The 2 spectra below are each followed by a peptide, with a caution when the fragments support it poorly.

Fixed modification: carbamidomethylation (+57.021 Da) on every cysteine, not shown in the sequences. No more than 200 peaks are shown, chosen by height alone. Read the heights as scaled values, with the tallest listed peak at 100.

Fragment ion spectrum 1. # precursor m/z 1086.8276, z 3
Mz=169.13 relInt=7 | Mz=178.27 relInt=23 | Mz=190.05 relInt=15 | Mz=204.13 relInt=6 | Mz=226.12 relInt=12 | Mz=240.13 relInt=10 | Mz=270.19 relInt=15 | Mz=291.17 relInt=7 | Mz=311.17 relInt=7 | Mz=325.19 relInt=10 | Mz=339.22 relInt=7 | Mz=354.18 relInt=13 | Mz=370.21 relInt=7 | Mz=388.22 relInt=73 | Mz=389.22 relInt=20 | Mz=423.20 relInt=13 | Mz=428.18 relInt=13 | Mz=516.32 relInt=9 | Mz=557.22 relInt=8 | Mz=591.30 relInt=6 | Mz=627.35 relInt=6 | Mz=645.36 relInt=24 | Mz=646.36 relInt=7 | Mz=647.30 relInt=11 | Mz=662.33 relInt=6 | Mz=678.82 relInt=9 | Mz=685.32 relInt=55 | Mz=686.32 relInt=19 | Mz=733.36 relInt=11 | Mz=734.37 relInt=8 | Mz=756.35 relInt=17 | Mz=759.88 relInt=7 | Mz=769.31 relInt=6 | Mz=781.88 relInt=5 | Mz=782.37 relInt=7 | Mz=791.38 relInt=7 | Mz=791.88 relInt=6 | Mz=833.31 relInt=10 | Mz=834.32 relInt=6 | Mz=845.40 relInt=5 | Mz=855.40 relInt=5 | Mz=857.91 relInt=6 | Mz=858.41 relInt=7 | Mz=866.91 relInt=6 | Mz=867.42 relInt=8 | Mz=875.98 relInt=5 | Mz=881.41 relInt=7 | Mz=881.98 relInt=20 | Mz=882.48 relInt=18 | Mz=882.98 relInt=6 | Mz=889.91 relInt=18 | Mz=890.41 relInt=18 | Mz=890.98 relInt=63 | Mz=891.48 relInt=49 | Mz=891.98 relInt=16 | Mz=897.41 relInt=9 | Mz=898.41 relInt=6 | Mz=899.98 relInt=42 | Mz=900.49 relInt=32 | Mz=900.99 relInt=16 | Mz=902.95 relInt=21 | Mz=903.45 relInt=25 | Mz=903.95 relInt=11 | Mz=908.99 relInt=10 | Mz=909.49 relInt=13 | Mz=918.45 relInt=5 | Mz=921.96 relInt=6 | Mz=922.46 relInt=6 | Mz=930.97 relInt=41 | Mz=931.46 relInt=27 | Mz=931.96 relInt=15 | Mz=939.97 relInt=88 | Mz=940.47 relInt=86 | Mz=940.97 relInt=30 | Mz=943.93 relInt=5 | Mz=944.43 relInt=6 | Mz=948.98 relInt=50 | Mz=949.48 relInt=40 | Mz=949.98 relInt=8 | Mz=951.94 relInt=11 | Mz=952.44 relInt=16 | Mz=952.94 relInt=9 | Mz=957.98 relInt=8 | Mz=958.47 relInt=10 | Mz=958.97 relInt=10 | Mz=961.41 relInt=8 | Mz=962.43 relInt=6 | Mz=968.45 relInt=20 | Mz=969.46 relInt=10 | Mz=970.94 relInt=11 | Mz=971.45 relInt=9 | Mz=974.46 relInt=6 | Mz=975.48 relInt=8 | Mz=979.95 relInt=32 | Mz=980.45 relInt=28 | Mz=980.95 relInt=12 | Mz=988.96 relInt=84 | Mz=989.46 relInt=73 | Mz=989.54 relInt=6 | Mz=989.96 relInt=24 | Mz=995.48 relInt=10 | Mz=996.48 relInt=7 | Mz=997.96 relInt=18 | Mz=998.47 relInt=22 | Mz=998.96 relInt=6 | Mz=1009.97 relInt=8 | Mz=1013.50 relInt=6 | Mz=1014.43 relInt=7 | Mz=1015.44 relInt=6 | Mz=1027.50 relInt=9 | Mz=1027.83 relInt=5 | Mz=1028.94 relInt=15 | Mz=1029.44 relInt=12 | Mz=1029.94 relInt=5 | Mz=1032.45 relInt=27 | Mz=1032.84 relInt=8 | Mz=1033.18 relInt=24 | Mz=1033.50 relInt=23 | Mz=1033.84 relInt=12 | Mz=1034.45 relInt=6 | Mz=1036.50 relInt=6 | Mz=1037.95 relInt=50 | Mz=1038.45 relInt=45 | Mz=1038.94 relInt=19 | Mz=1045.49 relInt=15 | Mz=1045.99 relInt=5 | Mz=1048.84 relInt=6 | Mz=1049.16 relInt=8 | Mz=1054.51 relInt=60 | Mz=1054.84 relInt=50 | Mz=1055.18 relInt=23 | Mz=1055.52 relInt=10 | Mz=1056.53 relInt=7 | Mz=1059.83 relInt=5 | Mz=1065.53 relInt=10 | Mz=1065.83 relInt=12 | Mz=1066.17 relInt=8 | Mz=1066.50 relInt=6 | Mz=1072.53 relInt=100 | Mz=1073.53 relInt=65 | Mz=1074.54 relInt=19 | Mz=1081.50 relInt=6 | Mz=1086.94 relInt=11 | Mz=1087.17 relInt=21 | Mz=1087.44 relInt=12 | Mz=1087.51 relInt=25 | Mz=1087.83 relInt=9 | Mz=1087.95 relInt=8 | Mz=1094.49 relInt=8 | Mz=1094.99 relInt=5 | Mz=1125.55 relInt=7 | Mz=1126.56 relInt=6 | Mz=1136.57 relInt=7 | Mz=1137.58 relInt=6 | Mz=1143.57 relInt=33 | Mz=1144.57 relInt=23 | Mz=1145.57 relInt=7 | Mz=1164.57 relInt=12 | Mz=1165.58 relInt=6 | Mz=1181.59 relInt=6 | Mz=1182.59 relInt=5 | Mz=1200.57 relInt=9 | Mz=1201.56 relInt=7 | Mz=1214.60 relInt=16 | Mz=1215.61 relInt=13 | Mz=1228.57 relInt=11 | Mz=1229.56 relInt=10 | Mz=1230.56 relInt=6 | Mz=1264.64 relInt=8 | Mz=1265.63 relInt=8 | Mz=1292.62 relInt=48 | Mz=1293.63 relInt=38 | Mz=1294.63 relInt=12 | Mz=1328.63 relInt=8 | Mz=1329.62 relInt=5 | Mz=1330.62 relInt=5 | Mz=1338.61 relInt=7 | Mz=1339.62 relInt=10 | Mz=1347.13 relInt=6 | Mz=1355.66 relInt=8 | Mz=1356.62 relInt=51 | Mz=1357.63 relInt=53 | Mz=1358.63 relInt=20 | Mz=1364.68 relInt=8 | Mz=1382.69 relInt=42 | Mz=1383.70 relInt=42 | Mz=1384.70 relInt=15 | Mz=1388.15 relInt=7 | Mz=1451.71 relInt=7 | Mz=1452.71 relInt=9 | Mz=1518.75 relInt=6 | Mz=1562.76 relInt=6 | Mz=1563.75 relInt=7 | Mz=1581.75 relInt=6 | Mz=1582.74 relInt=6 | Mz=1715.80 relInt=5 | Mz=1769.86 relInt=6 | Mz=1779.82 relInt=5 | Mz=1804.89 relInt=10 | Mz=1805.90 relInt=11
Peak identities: 204.13 is y2 | 291.17 is y3 | 388.22 is y4 | 516.32 is y5 | 645.36 is y6 | 918.45 is y9 | 975.48 is y10 | 1072.53 is y11 | 1143.57 is y12 | 1214.60 is y13 | 1382.69 is y15 | 951.94 is y19^2 | 190.05 is b1 | 833.31 is b7 | 961.41 is b8 | 1032.45 is b9 | 1228.57 is b11 | 1356.62 is b12 | 678.82 is b12^2 | 1581.75 is b14 | 791.38 is b14^2 | 855.40 is b15^2 | 370.21 is y4-H2O | 627.35 is y6-H2O | 1054.51 is y11-H2O | 1125.55 is y12-H2O | 1364.68 is y15-H2O | 1451.71 is y16-H3PO4 | 1804.89 is y19-H3PO4 | 902.95 is y19-H3PO4^2 | 769.31 is b7-CH4SO | 897.41 is b8-CH4SO | 968.45 is b9-CH4SO | 1014.43 is b9-H2O | 1164.57 is b11-CH4SO | 1292.62 is b12-CH4SO | 1338.61 is b12-H2O | 782.37 is b14-H2O^2 | 889.91 is b16-H3PO4^2 | 1200.57 is a11 | 1328.63 is a12 | 226.12 is internal APG | 240.13 is internal PAA | 311.17 is internal PAAA | 325.19 is internal PVQ | 354.18 is internal QPQ | 428.18 is internal PGGTD | 557.22 is internal PGGTDE | 389.22 is y4 iso1 | 646.36 is y6 iso1 | 791.88 is b14^2 iso1 | 834.32 is b7 iso1 | 890.41 is b16-H3PO4^2 iso1 | 898.41 is b8-CH4SO iso1 | 903.45 is y19-H3PO4^2 iso1 | 903.95 is y19-H3PO4^2 iso2 | 952.44 is y19^2 iso1 | 952.94 is y19^2 iso2 | 962.43 is b8 iso1 | 969.46 is b9-CH4SO iso1 | 1015.44 is b9-H2O iso1 | 1055.52 is y11-H2O iso1 | 1056.53 is y11-H2O iso2 | 1073.53 is y11 iso1 | 1074.54 is y11 iso2 | 1126.56 is y12-H2O iso1 | 1144.57 is y12 iso1 | 1145.57 is y12 iso2 | 1165.58 is b11-CH4SO iso1 | 1201.56 is a11 iso1 | 1215.61 is y13 iso1 | 1229.56 is b11 iso1 | 1230.56 is b11 iso2 | 1293.63 is b12-CH4SO iso1 | 1294.63 is b12-CH4SO iso2 | 1329.62 is a12 iso1 | 1330.62 is a12 iso2 | 1339.62 is b12-H2O iso1 | 1357.63 is b12 iso1 | 1358.63 is b12 iso2 | 1383.70 is y15 iso1 | 1384.70 is y15 iso2 | 1452.71 is y16-H3PO4 iso1 | 1582.74 is b14 iso1 | 1805.90 is y19-H3PO4 iso1
ID: [+42.0106]-M[+15.9949]EEGGRDKAPVQPQQS[+79.9663]PAAAPGGTDEKPSGK, confident, 99%
Chemical formula: C131H213N40O53PS

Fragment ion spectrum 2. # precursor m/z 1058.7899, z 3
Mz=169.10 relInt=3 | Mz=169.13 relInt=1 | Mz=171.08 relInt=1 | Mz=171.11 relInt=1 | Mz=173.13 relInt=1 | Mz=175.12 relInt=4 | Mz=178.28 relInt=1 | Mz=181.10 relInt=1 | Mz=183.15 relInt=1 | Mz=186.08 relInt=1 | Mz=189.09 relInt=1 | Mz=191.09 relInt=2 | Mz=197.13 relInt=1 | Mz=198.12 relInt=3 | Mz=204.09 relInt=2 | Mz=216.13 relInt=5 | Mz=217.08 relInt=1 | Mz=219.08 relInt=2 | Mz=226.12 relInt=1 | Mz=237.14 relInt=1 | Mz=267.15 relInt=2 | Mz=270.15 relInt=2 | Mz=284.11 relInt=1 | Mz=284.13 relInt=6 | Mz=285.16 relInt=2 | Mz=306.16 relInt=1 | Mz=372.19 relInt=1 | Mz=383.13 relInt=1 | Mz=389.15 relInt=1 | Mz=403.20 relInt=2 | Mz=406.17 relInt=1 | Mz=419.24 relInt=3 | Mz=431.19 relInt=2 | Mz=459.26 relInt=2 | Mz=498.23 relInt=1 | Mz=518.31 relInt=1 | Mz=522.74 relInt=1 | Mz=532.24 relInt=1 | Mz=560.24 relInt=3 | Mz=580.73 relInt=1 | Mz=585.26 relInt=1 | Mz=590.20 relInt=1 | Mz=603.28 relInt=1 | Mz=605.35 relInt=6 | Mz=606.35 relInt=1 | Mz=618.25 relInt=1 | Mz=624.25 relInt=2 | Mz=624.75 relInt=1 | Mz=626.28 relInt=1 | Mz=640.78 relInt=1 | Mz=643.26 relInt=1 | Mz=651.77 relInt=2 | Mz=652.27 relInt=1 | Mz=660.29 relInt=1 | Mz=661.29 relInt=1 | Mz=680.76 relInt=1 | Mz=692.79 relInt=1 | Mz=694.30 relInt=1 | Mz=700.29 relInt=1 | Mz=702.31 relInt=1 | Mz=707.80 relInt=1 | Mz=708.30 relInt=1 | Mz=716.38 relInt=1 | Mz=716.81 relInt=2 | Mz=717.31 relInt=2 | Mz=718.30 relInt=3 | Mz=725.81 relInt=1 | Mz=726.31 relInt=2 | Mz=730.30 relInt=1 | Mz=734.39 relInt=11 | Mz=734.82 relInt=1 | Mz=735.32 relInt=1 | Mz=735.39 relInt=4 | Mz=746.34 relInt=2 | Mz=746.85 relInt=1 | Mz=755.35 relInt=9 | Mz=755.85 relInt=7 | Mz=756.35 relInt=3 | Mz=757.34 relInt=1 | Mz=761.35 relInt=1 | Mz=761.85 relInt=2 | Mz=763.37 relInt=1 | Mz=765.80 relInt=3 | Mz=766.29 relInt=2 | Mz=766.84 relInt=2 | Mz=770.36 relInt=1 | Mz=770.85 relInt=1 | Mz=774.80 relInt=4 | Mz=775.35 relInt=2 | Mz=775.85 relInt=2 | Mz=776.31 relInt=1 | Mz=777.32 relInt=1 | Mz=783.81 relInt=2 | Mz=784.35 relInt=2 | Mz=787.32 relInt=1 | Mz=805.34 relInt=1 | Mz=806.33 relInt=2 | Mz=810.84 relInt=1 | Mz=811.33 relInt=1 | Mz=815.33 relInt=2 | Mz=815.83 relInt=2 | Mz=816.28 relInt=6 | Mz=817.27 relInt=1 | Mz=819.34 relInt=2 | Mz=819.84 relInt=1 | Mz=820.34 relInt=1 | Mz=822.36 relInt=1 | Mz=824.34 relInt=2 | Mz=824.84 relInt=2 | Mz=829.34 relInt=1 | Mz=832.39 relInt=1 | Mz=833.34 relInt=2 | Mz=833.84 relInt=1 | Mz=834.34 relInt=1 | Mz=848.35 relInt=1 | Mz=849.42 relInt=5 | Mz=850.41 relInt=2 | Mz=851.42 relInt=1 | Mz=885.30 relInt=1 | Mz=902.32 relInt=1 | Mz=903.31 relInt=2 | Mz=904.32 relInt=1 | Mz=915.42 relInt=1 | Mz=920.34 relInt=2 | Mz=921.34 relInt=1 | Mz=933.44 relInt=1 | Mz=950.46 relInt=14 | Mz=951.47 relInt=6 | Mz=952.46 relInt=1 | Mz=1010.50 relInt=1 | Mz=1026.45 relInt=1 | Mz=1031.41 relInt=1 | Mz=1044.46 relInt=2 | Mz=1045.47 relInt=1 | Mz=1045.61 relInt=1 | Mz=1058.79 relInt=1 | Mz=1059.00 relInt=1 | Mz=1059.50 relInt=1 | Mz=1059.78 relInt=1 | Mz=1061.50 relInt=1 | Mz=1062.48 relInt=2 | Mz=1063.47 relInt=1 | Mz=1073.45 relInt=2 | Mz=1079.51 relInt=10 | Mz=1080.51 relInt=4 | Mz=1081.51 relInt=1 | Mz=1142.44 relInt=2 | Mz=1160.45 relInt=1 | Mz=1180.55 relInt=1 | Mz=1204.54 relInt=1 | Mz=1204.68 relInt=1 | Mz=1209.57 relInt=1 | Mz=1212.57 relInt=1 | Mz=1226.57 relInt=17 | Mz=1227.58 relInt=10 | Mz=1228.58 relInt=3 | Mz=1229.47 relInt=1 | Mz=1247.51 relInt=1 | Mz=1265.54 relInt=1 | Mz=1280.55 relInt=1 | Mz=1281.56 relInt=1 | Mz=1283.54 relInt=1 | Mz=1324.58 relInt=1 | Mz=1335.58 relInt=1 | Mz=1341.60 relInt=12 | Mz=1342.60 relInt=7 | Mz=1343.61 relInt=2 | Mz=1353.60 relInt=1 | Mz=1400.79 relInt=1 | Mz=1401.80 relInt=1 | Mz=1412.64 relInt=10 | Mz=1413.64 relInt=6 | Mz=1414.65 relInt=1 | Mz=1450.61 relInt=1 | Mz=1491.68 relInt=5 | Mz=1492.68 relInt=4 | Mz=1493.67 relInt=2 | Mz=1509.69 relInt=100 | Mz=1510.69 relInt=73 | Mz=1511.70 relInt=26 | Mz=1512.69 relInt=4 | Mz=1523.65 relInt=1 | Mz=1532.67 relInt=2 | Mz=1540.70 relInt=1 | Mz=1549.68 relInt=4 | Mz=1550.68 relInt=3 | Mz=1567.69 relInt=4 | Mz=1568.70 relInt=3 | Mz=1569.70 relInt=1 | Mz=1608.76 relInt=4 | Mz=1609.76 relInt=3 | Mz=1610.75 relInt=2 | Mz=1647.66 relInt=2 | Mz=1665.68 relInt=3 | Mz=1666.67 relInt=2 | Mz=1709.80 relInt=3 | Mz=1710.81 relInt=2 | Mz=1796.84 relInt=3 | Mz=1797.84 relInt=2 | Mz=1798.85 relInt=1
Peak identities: 175.12 is y1 | 306.16 is y2 | 419.24 is y3 | 518.31 is y4 | 605.35 is y5 | 734.39 is y6 | 849.42 is y7 | 950.46 is y8 | 1079.51 is y9 | 1226.57 is y10 | 1341.60 is y11 | 1412.64 is y12 | 1509.69 is y13 | 755.35 is y13^2 | 1608.76 is y14 | 1709.80 is y15 | 1796.84 is y16 | 1324.58 is y24^2 | 216.13 is b2 | 383.13 is b3 | 816.28 is b8 | 903.31 is b9 | 1031.41 is b10 | 1160.45 is b11 | 580.73 is b11^2 | 624.25 is b12^2 | 783.81 is b15^2 | 1665.68 is b16 | 833.34 is b16^2 | 716.38 is y6-H2O | 832.39 is y7-NH3 | 1061.50 is y9-H2O | 1491.68 is y13-H2O | 746.34 is y13-H2O^2 | 198.12 is b2-H2O | 285.16 is b3-H3PO4 | 372.19 is b4-H3PO4 | 603.28 is b7-H3PO4 | 718.30 is b8-H3PO4 | 805.34 is b9-H3PO4 | 885.30 is b9-H2O | 1062.48 is b11-H3PO4 | 1142.44 is b11-H2O | 1229.47 is b12-H2O | 1280.55 is b13-H3PO4 | 640.78 is b13-H3PO4^2 | 680.76 is b13-H2O^2 | 734.82 is b15-H3PO4^2 | 774.80 is b15-H2O^2 | 1567.69 is b16-H3PO4 | 1647.66 is b16-H2O | 784.35 is b16-H3PO4^2 | 824.34 is b16-H2O^2 | 1058.79 is parent^3 | 169.10 is internal PA | 169.13 is internal VP-CO | 171.08 is internal ST-H2O | 189.09 is internal ST | 191.09 is internal SM-CO | 197.13 is internal VP | 217.08 is internal ES | 219.08 is internal SM | 284.13 is internal PAD | 431.19 is internal PADF | 560.24 is internal PADFE | 661.29 is internal PADFET | 606.35 is y5 iso1 | 624.75 is b12^2 iso1 | 735.32 is b15-H3PO4^2 iso1 | 735.39 is y6 iso1 | 746.85 is y13-H2O^2 iso1 | 755.85 is y13^2 iso1 | 756.35 is y13^2 iso2 | 817.27 is b8 iso1 | 824.84 is b16-H2O^2 iso1 | 833.84 is b16^2 iso1 | 834.34 is b16^2 iso2 | 850.41 is y7 iso1 | 851.42 is y7 iso2 | 904.32 is b9 iso1 | 951.47 is y8 iso1 | 952.46 is y8 iso2 | 1063.47 is b11-H3PO4 iso1 | 1080.51 is y9 iso1 | 1081.51 is y9 iso2 | 1227.58 is y10 iso1 | 1228.58 is y10 iso2 | 1281.56 is b13-H3PO4 iso1 | 1342.60 is y11 iso1 | 1343.61 is y11 iso2 | 1413.64 is y12 iso1 | 1414.65 is y12 iso2 | 1492.68 is y13-H2O iso1 | 1493.67 is y13-H2O iso2 | 1510.69 is y13 iso1 | 1511.70 is y13 iso2 | 1512.69 is y13 iso3 | 1568.70 is b16-H3PO4 iso1 | 1569.70 is b16-H3PO4 iso2 | 1609.76 is y14 iso1 | 1610.75 is y14 iso2 | 1666.67 is b16 iso1 | 1710.81 is y15 iso1 | 1797.84 is y16 iso1 | 1798.85 is y16 iso2
ID: KSS[+79.9663]SGSSDSKESMSTVPADFETDESVLMR, doubtful, 35%; KSSS[+79.9663]GSSDSKESMSTVPADFETDESVLMR, doubtful, 20%; KSSSGS[+79.9663]SDSKESMSTVPADFETDESVLMR, doubtful, 20%; KSSSGSS[+79.9663]DSKESMSTVPADFETDESVLMR, doubtful, 15%
Too few site-determining ions to place the modification firmly.

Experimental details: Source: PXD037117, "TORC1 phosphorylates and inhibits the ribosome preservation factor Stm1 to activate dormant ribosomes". Species in the dataset: Saccharomyces cerevisiae and Homo sapiens. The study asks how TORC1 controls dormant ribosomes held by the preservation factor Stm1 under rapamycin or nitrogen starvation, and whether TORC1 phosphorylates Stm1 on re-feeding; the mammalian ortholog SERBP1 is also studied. Instrument of acquisition: Orbitrap Fusion Lumos.